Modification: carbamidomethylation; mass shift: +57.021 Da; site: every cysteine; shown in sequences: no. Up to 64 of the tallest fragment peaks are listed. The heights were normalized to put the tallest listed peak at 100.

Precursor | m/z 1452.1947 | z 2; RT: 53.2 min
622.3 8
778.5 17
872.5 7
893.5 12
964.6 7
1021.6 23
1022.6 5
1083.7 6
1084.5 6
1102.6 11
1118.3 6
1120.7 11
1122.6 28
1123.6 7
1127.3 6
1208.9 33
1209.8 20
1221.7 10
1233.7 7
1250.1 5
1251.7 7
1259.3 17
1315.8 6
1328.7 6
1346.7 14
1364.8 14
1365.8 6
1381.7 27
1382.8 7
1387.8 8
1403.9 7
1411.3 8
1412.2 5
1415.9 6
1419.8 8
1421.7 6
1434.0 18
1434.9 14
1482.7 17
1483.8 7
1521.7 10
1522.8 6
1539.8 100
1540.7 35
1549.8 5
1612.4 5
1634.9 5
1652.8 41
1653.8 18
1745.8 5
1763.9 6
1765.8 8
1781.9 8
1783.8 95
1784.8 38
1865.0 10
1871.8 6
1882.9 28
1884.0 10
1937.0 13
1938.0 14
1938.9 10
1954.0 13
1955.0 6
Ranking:
* SSVIYTSPDAVMLGTCVTGADGVCTITK, 99%
Molecular formula: C122H203N31O44S3
Share of listed intensity explained: 79%
Bonds covered: 16 of 27
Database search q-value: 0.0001
Protein: Alpha-2-macroglobulin domain-containing protein (CHLRE_16g677205v5, A0A2K3CVV5)
Protein positions: 611-638
Stretches of unproven order: S1-V3, Y5-T6, P8-D9, A10-V11, T18-G19, G22-V23, C24-K28
Assigned peaks:
622.3 8 y5
778.5 17 y7
872.5 7 ?
893.5 12 y8
964.6 7 y9
1021.6 23 y10 or b10
1022.6 5 ?
1083.7 6 y21^2
1084.5 6 ?
1102.6 11 b11-18
1118.3 6 ?
1120.7 11 b11
1122.6 28 y11
1123.6 7 y11 iso1
1127.3 6 y22^2
1208.9 33 ?
1209.8 20 ?
1221.7 10 y12
1233.7 7 b12-18
1250.1 5 y24-18^2
1251.7 7 b12
1259.3 17 y24^2
1315.8 6 y25^2
1328.7 6 ?
1346.7 14 b13-18
1364.8 14 b13
1365.8 6 b13 iso1
1381.7 27 y13
1382.8 7 y13 iso1
1387.8 8 ?
1403.9 7 b14-18
1411.3 8 ?
1412.2 5 ?
1415.9 6 ?
1419.8 8 ?
1421.7 6 b14
1434.0 18 ?
1434.9 14 ?
1482.7 17 y14
1483.8 7 y14 iso1
1521.7 10 y15-18
1522.8 6 ?
1539.8 100 y15
1540.7 35 y15 iso1
1549.8 5 ?
1612.4 5 ?
1634.9 5 y16-18
1652.8 41 y16
1653.8 18 y16 iso1
1745.8 5 ?
1763.9 6 b17-18
1765.8 8 y17-18
1781.9 8 b17
1783.8 95 y17
1784.8 38 y17 iso1
1865.0 10 b18-18 or y18-18
1871.8 6 ?
1882.9 28 y18 or b18
1884.0 10 ?
1937.0 13 y19-17
1938.0 14 y19-17 iso1
1938.9 10 ?
1954.0 13 y19
1955.0 6 y19 iso1

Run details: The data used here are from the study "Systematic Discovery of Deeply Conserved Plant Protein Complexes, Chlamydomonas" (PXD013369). Sample origin: Chlamydomonas reinhardtii. Conditions of this sample: run type: fraction series; material: whole cells; fraction: 50. Cleavage enzyme: trypsin. The fragmentation method was CID. Low-resolution MS/MS; allow 0.5 m/z on fragment masses.